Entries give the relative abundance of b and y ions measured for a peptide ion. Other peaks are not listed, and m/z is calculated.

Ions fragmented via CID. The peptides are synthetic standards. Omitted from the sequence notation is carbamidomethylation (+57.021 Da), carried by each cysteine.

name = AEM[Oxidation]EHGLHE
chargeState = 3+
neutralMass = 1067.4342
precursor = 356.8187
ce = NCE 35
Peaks
148.060/5 = y1
201.087/18 = b2
285.119/2 = y2
296.646/6 = y5++
307.616/6 = b5++
336.126/3 = b6++
348.122/14 = b3
398.203/2 = y3
434.685/100 = y7++
455.225/6 = y4
461.198/13 = b8++
499.206/45 = y8++
721.326/2 = y6

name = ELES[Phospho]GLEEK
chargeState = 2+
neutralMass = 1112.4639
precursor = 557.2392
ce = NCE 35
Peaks
243.134/3 = b2
259.645/3 = y4++
276.155/21 = y2
288.155/9 = y5++
371.655/7 = y6++
372.177/7 = b3
405.198/28 = y3
436.176/23 = y7++
492.718/16 = y8++
518.282/9 = y4
539.175/100 = b4
575.304/9 = y5
709.280/2 = b6
742.302/23 = y6
838.323/5 = b7
871.344/7 = y7
967.366/3 = b8
984.429/4 = y8

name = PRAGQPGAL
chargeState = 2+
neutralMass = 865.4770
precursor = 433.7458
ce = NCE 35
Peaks
132.102/2 = y1
203.139/4 = y2
254.161/2 = b2
304.169/1 = b6++
332.680/14 = b7++
357.213/46 = y4
368.198/100 = b8++
382.220/2 = b4
510.278/45 = b5
613.330/1 = y7
664.353/7 = b7
735.390/10 = b8

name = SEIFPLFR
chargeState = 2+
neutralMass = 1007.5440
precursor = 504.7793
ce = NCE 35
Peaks
175.119/2 = y1
217.082/63 = b2
266.666/1 = y4++
322.187/2 = y2
330.166/52 = b3
340.200/3 = y5++
396.742/19 = y6++
435.271/2 = y3
461.263/5 = y7++
477.234/45 = b4
532.324/100 = y4
679.393/97 = y5
687.371/2 = b6
792.477/99 = y6
834.440/2 = b7

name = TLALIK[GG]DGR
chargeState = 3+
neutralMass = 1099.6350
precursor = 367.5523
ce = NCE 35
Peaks
215.139/24 = b2
232.140/6 = y2
286.176/5 = b3
295.156/17 = y4++
347.167/11 = y3
351.698/18 = y5++
399.260/5 = b4
408.240/12 = y6++
435.258/5 = b7++
443.759/100 = y7++
500.301/7 = y8++
512.344/16 = b5
589.305/4 = y4
702.389/3 = y5

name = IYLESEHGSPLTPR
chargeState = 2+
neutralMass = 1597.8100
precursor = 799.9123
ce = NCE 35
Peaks
272.172/14 = y2
277.155/11 = b2
373.219/11 = y3
390.239/4 = b3
432.738/7 = y8++
465.222/1 = b8++
486.303/2 = y4
519.281/4 = b4
540.775/8 = y10++
583.356/72 = y5
605.297/16 = y11++
606.313/2 = b5
661.839/69 = y12++
670.388/31 = y6
727.410/100 = y7
735.356/7 = b6
743.370/24 = y13++
864.469/80 = y8
872.415/40 = b7
929.436/18 = b8
993.511/22 = y9
1016.468/46 = b9
1080.543/43 = y10
1113.521/2 = b10
1209.586/18 = y11
1226.605/18 = b11
1322.670/11 = y12
1327.653/20 = b12